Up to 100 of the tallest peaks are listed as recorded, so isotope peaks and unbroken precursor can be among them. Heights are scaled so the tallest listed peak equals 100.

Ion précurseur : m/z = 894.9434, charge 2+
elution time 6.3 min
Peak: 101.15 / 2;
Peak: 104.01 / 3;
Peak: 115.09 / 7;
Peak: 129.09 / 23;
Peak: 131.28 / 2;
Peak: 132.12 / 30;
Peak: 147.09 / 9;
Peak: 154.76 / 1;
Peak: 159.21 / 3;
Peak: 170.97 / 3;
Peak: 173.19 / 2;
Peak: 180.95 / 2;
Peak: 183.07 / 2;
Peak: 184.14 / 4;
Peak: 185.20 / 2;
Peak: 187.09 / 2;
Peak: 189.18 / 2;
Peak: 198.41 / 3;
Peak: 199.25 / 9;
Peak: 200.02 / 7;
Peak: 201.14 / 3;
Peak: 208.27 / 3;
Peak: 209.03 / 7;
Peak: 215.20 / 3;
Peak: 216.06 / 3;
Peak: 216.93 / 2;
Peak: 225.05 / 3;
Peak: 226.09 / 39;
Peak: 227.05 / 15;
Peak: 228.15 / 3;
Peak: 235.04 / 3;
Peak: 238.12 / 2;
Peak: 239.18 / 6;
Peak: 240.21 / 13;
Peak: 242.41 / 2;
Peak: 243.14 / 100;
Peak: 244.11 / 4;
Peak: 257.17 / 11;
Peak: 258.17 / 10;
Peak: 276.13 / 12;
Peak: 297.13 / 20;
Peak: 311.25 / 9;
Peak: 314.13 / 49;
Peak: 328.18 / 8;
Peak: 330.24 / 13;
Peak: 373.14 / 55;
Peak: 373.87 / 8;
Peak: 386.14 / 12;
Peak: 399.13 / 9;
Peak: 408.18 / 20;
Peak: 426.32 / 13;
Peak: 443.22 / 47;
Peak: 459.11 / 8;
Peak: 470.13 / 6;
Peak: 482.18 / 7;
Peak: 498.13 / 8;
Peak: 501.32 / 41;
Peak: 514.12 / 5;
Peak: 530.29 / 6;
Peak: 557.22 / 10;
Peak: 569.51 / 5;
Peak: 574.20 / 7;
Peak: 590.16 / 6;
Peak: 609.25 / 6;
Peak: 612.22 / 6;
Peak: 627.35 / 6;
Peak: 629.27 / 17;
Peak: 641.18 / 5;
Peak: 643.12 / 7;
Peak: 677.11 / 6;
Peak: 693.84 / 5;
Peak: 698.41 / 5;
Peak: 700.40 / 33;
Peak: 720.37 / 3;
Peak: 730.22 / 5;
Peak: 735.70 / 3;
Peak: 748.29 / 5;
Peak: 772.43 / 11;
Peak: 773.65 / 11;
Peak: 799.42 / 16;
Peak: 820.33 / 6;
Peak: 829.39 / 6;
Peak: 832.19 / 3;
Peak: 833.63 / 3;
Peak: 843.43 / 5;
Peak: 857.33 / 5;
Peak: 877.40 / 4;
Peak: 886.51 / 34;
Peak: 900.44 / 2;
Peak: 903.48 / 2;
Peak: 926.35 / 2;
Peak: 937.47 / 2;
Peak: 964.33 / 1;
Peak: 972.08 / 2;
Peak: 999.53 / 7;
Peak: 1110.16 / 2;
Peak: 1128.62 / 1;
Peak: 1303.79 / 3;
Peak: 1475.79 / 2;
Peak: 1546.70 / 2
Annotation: 147.09 y1 +K, 276.13 y2 +E, 373.14 y3 +P, 501.32 y4 +K, 629.27 y5 +Q, 700.40 y6 +A, 799.42 y7 +V, 886.51 y8 +S, 999.53 y9 +L, 243.14 b2 +NQ, 314.13 b3 +A, 443.22 b4 +E, 574.20 b5 +M, 903.48 b8 +SEL, 129.09 y1-H2O, 225.05 b2-H2O, 226.09 b2-NH3, 297.13 b3-NH3, 557.22 b5-NH3, 772.43 b7-H2O, 215.20 a2, 104.01 imm(M)
Peptide call: NQAEMSELSVAQKPEK
Reliability: very strong, 99%
Chemical formula: C74H125N21O28S
Bonds covered: 13 of 15
Order not fixed by the main ion series: N1-Q2, S6-E7

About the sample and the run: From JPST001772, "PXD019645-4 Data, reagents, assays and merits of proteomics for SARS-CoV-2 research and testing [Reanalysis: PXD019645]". The peptides come from proteins digested with trypsin. MS/MS acquired on Orbitrap Fusion Lumos. Low-resolution MS/MS; allow 0.5 m/z on fragment masses.